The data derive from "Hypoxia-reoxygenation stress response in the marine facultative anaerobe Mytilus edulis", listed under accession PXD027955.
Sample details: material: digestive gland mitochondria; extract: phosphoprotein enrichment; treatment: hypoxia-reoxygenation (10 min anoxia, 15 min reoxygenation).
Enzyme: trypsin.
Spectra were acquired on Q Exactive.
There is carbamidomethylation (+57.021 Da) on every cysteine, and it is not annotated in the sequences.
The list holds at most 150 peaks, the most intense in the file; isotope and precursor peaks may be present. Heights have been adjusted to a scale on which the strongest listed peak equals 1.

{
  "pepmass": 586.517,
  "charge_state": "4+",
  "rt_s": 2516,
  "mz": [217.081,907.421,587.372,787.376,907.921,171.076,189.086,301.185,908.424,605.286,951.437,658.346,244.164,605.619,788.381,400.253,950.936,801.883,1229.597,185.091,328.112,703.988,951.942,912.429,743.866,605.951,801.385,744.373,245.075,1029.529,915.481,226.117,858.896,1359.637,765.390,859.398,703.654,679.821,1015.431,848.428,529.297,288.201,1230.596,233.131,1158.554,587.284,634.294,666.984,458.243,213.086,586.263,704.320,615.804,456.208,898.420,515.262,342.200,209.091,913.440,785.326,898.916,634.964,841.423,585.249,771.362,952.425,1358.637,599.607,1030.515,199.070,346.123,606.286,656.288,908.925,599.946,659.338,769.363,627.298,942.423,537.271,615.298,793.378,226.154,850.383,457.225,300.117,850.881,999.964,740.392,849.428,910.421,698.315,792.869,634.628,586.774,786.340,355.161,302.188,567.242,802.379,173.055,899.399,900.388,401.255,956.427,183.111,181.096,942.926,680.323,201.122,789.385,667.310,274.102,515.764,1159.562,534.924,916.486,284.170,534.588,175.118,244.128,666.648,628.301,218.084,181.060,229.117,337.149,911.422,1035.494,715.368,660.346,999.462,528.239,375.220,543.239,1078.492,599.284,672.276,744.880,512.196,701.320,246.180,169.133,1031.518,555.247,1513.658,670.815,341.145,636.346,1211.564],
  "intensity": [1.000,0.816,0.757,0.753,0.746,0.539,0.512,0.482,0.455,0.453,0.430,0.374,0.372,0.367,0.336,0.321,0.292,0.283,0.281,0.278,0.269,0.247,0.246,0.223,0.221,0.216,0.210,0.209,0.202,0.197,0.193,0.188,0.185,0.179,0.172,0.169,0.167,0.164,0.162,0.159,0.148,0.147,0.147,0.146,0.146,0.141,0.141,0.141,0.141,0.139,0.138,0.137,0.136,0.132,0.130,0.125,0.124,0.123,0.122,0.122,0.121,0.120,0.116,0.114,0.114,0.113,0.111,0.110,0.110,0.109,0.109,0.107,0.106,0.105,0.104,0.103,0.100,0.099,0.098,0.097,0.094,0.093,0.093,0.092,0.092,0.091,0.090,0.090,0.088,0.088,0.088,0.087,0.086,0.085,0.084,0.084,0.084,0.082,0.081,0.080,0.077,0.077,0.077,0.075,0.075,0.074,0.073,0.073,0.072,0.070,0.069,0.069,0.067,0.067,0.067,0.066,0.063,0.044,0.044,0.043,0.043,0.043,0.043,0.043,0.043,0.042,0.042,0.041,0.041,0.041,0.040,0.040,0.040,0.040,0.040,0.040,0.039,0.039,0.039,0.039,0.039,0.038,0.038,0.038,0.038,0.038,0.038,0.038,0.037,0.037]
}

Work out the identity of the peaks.
y2 244.16; y3 301.19; y4 400.25; y5 529.30; y6 658.35; y7 787.38; y8 915.48; y8++ 458.24; y9 1029.53; y9++ 515.26; y10 1158.55; y11 1229.60; y11++ 615.30; y12 1358.64; y12++ 679.82; y13++ 743.87; y14++ 801.39; y14+++ 534.59; y15++ 858.90; y16++ 907.42; y16+++ 605.29; y17++ 950.94; y17+++ 634.29; y18++ 999.46; y18+++ 666.65; b2 217.08; b3 346.12; y2-H2O 226.15; y7-H2O 769.36; y12-H2O++ 670.82; y14-NH3++ 792.87; y15-NH3++ 850.38; y16-H2O++ 898.42; y17-NH3++ 942.42; b2-H2O 199.07; b3-H2O 328.11; b5-H2O 512.20; a2 189.09; internal PS 185.09; internal EV-CO 201.12; internal PD 213.09; internal EV 229.12; internal DK 244.13; internal DE 245.08; internal SPD 300.12; internal PDDK 456.21; internal PDDKE 585.25; internal PDDKEA 656.29; b2 isotope 218.08; y3 isotope 302.19; y4 isotope 401.26; y9++ isotope 515.76; y14+++ isotope 534.92; y16+++ isotope 605.62; y16+++ 2nd isotope 605.95; y16+++ 3rd isotope 606.29; y11++ isotope 615.80; y17+++ isotope 634.63; y17+++ 2nd isotope 634.96; y12++ isotope 680.32; y13++ isotope 744.37; y13++ 2nd isotope 744.88; y7 isotope 788.38; y7 2nd isotope 789.39; y14++ isotope 801.88; y14++ 2nd isotope 802.38; y15-NH3++ isotope 850.88; y15++ isotope 859.40; y16-H2O++ isotope 898.92; y16++ isotope 907.92; y16++ 2nd isotope 908.42; y16++ 3rd isotope 908.93; y8 isotope 916.49; y17-NH3++ isotope 942.93; y17++ isotope 951.44; y17++ 2nd isotope 951.94; y18++ isotope 999.96; y10 isotope 1159.56; y11 isotope 1230.60; y12 isotope 1359.64

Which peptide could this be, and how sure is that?
TDEPSPDDKEAENKEEEVGPK
P(correct): 99%

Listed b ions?
b2 and b3.

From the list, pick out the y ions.
y2, y3, y4, y5, y6, y7, y8, y9, y10, y11, y12, y13, y14, y15, y16, y17 and y18.

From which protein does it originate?
CANX (MEDL_52461, A0A8S3U3S3), residues 529 to 549.